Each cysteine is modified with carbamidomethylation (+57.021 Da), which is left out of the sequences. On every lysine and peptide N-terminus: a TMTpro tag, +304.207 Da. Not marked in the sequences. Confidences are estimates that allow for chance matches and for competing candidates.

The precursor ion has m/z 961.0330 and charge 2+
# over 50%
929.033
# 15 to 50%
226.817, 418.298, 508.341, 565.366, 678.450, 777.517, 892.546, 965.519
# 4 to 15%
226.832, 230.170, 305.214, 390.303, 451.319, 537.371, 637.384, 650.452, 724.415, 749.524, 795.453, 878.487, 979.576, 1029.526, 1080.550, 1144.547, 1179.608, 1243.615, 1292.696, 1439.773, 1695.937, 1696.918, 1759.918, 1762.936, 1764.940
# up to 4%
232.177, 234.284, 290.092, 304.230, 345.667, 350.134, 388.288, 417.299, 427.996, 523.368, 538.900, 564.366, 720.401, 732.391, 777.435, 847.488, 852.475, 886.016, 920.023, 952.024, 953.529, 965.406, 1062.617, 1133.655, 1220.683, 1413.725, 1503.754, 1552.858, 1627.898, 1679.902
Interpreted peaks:
y1 +K: 451.319
y2 +G: 508.341
y3 +E: 637.384
y4 +S: 724.415
y5 +A: 795.453
y7 +SM[Oxidation]: 1029.526
y8 +D: 1144.547
y9 +V: 1243.615
y11 +FI: 1503.754
b1 +L: 418.298
b2 +F: 565.366
b3 +I: 678.450
b4 +V: 777.517
b5 +D: 892.546
b6 +S: 979.576
b10: 1413.725
y5-H2O: 777.435
y6-CH4SO: 878.487
y7-CH4SO: 965.519
y8-CH4SO: 1080.550
y10-CH4SO: 1292.696
y11-CH4SO: 1439.773
b7-CH4SO: 1062.617
b8-CH4SO: 1133.655
b9-CH4SO: 1220.683
a1: 390.303
a2: 537.371
a3: 650.452
a4: 749.524
p-CH4SO²⁺: 929.033
p-H2O²⁺: 952.024
cleaved tag: 305.214
Best match: LFIVDSM[Oxidation]ASEGK
Estimated probability: 0.99
Precursor mass error: -0.5 ppm
Bond coverage: 11 of 11
Protein match: Large ribosomal subunit protein uL4 (rplD, P61061)
Organism: Bdellovibrio bacteriovorus
Measured neutral mass: 1920.051 Da
Order taken from the database: none

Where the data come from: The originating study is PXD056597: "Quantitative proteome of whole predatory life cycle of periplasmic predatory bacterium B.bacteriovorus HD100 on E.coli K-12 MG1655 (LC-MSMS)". The specimen is from Bdellovibrio bacteriovorus HD100. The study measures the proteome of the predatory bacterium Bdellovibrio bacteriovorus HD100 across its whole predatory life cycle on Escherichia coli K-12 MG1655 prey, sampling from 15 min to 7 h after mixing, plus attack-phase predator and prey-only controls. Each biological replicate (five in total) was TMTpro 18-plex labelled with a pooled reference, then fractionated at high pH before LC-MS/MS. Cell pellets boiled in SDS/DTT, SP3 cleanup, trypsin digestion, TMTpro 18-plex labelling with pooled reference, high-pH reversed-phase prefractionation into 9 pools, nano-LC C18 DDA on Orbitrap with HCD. Experimental condition: strain: HD100 and K-12 MG1655; material: cell pellet; genotype: wild type; medium: Ca/HEPES buffer. Protease used: trypsin. The mass spectrometer was Orbitrap Fusion Lumos.